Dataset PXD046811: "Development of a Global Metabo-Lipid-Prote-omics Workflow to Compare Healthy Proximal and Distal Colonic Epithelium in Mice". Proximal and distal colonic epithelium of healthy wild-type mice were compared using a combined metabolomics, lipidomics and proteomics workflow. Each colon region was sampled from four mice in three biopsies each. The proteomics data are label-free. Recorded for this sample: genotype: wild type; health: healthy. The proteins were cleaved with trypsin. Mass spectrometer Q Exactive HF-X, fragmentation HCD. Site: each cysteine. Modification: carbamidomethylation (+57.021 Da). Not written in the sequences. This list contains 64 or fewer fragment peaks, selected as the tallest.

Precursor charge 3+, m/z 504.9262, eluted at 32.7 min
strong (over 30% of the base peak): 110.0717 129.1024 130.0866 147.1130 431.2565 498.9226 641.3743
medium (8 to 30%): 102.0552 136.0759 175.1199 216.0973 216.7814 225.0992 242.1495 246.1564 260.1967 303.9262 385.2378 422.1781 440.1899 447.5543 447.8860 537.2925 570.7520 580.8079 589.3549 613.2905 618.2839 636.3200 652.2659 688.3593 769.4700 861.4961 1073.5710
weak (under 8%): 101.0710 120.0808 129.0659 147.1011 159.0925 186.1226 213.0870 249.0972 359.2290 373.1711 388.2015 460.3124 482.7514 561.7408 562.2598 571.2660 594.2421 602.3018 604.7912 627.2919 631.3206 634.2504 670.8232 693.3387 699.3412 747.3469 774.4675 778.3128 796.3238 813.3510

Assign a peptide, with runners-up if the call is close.
HSQSPDSGKESLLK
ID confidence: 99%

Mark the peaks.
147.1130  y1
260.1967  y2
460.3124  y4
589.3549  y5
359.2290  y6^2+
774.4675  y7
861.4961  y8
431.2565  y8^2+
1073.5710  y10
537.2925  y10^2+
580.8079  y11^2+
688.3593  y13^2+
225.0992  b2
440.1899  b4
652.2659  b6
796.3238  b8
570.7520  b11^2+
627.2919  b12^2+
129.1024  y1-H2O
130.0866  y1-NH3
636.3200  y12-NH3^2+
422.1781  b4-H2O
634.2504  b6-H2O
778.3128  b8-H2O
561.7408  b11-H2O^2+
618.2839  b12-H2O^2+
498.9226  precursor-H2O^3+
186.1226  internal GK
213.0870  internal PD
216.0973  internal SQ
101.0710  Q immonium
102.0552  E immonium
110.0717  H immonium

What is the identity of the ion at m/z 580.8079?
The peak at m/z 580.8079 is the ion y11^2+, which here means the last 11 residues (SPDSGKESLLK), charge 2+.

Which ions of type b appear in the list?
b2, b4, b6, b8, b11 and b12.

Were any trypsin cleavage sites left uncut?
1 (after K9).

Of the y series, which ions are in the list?
y1, y2, y4, y5, y6, y7, y8, y10, y11 and y13.